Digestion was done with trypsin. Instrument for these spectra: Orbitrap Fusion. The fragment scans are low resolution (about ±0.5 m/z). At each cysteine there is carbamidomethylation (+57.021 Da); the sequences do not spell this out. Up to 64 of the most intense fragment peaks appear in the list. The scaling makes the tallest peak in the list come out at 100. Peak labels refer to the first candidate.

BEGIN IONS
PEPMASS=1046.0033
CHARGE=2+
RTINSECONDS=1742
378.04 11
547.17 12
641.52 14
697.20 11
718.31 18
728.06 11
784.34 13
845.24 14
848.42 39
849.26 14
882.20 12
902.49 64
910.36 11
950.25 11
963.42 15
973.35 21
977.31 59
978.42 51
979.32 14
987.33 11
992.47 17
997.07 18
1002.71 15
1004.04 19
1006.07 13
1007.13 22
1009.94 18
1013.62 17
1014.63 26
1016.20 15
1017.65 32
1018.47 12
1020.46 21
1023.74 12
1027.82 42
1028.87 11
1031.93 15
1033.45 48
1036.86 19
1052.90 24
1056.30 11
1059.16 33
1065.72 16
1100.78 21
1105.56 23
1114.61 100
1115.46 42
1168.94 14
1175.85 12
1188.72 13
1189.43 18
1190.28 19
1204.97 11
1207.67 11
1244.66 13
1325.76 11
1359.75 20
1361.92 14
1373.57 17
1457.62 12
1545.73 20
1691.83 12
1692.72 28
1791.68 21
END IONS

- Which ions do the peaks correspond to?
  {"b(4)": 547.17, "y(6)": 718.31, "b(7)": 848.42, "b(7) iso1": 849.26, "y(8)": 902.49, "b(8)": 977.31, "y(9)": 1017.65, "y(9) iso1": 1018.47, "precursor-H2O^2+": 1036.86, "y(10)": 1114.61, "y(10) iso1": 1115.46, "b(10)": 1189.43, "b(12)": 1373.57, "y(13) or b(13)-NH3": 1457.62, "y(15)": 1691.83}

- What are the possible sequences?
  #1 YHVFSDVEPDPSTEIVEK | 99%

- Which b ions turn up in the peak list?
  b4, b7, b8, b10 and b12.

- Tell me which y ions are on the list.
  y6, y8, y9, y10 and y15.

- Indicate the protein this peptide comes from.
  Butanol dehydrogenase (B2M23_02350, A0AAC9QRL0), residues 62 to 79; number of other genes with the same peptide: 2.

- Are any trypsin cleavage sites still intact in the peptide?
  Zero missed sites.